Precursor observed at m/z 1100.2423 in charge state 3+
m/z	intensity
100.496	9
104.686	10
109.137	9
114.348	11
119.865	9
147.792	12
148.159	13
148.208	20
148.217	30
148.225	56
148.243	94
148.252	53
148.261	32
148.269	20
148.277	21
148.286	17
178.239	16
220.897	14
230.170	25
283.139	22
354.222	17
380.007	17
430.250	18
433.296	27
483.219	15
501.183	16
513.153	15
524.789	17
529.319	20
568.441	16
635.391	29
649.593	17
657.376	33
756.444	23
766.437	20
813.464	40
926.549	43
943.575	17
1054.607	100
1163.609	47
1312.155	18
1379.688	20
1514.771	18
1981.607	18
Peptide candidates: {"[TMT6plex]-AEVQVGLQPGQAEQLAASEPNWMTTGK[TMT6plex]": 0.90}
Mods: a TMT 6/10/11-plex tag on the N-terminus and a TMT 6/10/11-plex tag on K27
Molecular formula: C138[13C]8H234N36[15N]2O46S
Monoisotopic mass: 3297.7069 Da
Error: -0.6 ppm
Species: Felis catus
Residues whose order the peaks leave open: A1-E2, P9-A17, S18-E19, P20-W22, G26-K27
What each peak is:
1054.607,b8
1163.609,y8
926.549,b7
813.464,b6
657.376,b4
635.391,y4
433.296,y2
230.170,whole tag
756.444,b5
283.139,int QPG
529.319,b3
766.437,y5
1379.688,y10
430.250,b2
483.219,int PGQAE

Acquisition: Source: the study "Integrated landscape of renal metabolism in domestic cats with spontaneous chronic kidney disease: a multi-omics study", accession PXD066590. Biological source: Felis catus. Sample conditions: material: kidney cortex. Digestion enzyme: trypsin. Data were collected on Orbitrap Fusion Lumos.